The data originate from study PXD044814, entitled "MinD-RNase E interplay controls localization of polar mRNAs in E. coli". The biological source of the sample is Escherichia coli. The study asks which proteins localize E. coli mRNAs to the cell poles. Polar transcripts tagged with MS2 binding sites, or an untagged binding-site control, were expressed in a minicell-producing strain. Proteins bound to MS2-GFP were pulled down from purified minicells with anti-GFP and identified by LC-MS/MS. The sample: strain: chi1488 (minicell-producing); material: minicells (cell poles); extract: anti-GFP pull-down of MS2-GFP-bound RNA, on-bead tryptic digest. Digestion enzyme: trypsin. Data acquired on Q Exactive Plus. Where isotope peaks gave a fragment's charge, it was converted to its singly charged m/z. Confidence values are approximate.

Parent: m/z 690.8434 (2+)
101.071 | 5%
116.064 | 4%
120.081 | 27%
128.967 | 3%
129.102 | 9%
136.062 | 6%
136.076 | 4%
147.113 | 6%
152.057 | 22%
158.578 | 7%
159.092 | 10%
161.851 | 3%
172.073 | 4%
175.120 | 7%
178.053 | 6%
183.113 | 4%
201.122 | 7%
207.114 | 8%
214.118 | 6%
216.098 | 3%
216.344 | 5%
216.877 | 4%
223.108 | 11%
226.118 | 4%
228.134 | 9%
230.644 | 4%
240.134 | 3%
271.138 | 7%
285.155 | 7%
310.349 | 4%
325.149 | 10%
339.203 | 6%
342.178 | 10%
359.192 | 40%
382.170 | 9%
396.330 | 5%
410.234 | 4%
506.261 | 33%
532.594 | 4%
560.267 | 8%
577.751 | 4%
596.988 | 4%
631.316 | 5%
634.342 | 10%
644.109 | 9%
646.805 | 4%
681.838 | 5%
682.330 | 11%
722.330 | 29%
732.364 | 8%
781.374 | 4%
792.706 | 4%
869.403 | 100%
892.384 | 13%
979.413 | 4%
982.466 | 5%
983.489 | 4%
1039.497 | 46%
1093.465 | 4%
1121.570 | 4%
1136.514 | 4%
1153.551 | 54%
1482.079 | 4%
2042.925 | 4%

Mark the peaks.
m/z 147.113: y1
m/z 359.192: y3
m/z 506.261: y4
m/z 722.330: y6
m/z 869.403: y7
m/z 1153.551: y10
m/z 228.134: b3
m/z 342.178: b4
m/z 129.102: y1-H2O
m/z 1136.514: y10-NH3
m/z 646.805: y12-NH3(2+)
m/z 325.149: b4-NH3
m/z 382.170: b5-NH3
m/z 101.071: a2
m/z 681.838: prec-H2O(2+)
m/z 682.330: prec-NH3(2+)
m/z 172.073: NG internal
m/z 214.118: VN internal
m/z 271.138: GVN internal
m/z 285.155: NGL internal
m/z 120.081: imm F

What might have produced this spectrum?
AGVNGLFTDFPDK
Probability correct: 0.99
Alternative assignments: nothing close

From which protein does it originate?
Glycerophosphodiester phosphodiesterase, periplasmic (glpQ, P09394), residues 338 to 350.

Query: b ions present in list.
b3 and b4.

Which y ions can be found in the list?
y1, y3, y4, y6, y7 and y10.

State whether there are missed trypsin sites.
None.